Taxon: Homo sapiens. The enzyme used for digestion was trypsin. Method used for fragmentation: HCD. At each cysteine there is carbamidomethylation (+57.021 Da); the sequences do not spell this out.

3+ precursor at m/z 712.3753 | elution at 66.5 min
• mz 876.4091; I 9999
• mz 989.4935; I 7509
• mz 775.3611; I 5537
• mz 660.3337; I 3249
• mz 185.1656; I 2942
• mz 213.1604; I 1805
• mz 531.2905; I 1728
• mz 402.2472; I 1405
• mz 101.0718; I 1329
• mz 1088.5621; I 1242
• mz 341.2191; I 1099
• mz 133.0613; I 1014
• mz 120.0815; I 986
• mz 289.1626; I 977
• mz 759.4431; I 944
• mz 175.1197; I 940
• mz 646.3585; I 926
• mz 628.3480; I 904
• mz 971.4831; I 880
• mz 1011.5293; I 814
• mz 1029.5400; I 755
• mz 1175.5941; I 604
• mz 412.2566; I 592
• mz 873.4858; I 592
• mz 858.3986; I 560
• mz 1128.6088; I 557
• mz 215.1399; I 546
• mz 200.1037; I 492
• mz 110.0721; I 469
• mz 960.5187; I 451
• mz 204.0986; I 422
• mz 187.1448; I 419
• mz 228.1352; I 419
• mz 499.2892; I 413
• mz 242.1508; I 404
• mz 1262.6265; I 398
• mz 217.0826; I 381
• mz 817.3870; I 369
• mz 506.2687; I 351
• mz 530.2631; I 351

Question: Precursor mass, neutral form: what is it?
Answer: 2134.104 Da, calculated as (m/z − 1.00728) × 3.

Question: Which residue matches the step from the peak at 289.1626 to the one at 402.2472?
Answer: The two peaks differ by 113.0846; this matches leucine or isoleucine (L/I), residue mass 113.0841.

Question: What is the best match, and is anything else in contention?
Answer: VLQASFLNSSVLTDEELNR (0.99)

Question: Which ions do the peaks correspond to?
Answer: 101.07 Q immonium; 120.08 F immonium; 175.12 y1; 185.17 a2; 187.14 int LT-28; 200.10 int QA; 213.16 b2; 215.14 int LT; 217.08 int TD; 228.14 int LN; 242.15 int LQ; 289.16 y2; 341.22 b3; 402.25 y3; 412.26 b4; 499.29 b5; 531.29 y4; 628.35 b6-18; 646.36 b6; 660.33 y5; 759.44 b7; 775.36 y6; 858.40 y7-18; 873.49 b8; 876.41 y7; 960.52 b9; 971.48 y8-18; 989.49 y8; 1029.54 b10-18; 1088.56 y9; 1128.61 b11-18; 1175.59 y10; 1262.63 y11